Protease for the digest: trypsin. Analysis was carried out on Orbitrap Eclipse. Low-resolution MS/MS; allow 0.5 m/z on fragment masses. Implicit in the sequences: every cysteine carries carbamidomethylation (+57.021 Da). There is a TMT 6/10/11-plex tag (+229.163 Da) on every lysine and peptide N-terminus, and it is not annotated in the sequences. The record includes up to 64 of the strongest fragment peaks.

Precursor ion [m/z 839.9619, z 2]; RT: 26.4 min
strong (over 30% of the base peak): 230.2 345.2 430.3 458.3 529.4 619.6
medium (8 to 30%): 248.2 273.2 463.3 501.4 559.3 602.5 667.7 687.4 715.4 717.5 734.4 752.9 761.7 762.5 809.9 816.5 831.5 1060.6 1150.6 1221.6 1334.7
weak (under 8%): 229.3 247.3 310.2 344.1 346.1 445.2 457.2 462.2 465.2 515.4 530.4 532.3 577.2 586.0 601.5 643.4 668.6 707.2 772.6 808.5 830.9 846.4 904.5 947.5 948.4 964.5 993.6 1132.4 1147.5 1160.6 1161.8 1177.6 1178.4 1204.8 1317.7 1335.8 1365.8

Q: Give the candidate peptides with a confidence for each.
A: DIAWTEDSKR
Conf.: near certain, 99%
Other candidates: none

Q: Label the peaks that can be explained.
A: 345.2 -> b1 | 619.6 -> y3 | 529.4 -> b3 | 458.3 -> b2 | 430.3 -> a2 | 1334.7 -> y9 | 1221.6 -> y8 | 1060.6 -> b7 | 602.5 -> y8-18^2 or y3-17 | 715.4 -> b4 | 687.4 -> a4 | 1150.6 -> y7 | 752.9 -> b9^2 | 501.4 -> a3 | 734.4 -> y4 | 717.5 -> y4-17 | 816.5 -> b5 | 601.5 -> y3-18 | 964.5 -> y6 | 947.5 -> y6-17 | 1317.7 -> y9-17 | 846.4 -> y5-17 | 530.4 -> b3+i | 515.4 -> y2-17 | 1335.8 -> y9+i | 1147.5 -> b8 | 948.4 -> y6-17+i

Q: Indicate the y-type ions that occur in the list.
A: y3, y4, y6, y7, y8 and y9.